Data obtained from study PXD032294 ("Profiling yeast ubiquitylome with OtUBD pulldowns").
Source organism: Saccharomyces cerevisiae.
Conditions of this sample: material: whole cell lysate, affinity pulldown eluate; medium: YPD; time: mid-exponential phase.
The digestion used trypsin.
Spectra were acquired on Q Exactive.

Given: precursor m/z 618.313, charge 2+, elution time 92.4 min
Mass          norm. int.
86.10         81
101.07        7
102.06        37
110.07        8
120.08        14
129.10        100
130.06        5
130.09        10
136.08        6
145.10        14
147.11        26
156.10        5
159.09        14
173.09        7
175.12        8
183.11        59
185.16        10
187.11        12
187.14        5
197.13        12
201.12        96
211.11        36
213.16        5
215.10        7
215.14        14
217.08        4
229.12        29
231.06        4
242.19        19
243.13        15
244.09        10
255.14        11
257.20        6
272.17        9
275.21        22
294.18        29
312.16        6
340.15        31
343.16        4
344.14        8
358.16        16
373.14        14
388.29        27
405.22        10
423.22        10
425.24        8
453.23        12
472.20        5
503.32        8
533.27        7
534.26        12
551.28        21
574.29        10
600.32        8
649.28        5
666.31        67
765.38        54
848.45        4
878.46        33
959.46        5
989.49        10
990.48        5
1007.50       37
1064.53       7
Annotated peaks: 147.11: y1; 294.18: y2; 423.22: y3; 551.28: y4; 666.31: y5; 765.38: y6; 878.46: y7; 1007.50: y8; 229.12: b2; 358.16: b3; 129.10: y1-18; 130.09: y1-17; 405.22: y3-18; 533.27: y4-18; 534.26: y4-17; 649.28: y5-17; 989.49: y8-18; 990.48: y8-17; 211.11: b2-18; 340.15: b3-18; 453.23: b4-18; 102.06: a1; 201.12: a2; 185.16: int(LV-28); 187.11: int(VD-28); 213.16: int(LV); 215.10: int(VD); 215.14: int(EL-28); 243.13: int(EL); 244.09: int(DQ); 343.16: int(VDQ); 373.14: int(DQE); 472.20: int(VDQE); 86.10: L/I immonium; 101.07: Q immonium; 120.08: F immonium
Best candidate: EVELVDQEFK
Estimated confidence: secure
Molecular formula: C55H86N12O20; Monoisotopic mass: 1234.6081 Da; Bonds covered: 8 of 9; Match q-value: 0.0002; Species: Saccharomyces cerevisiae; Residues whose order the peaks leave open: E1-V2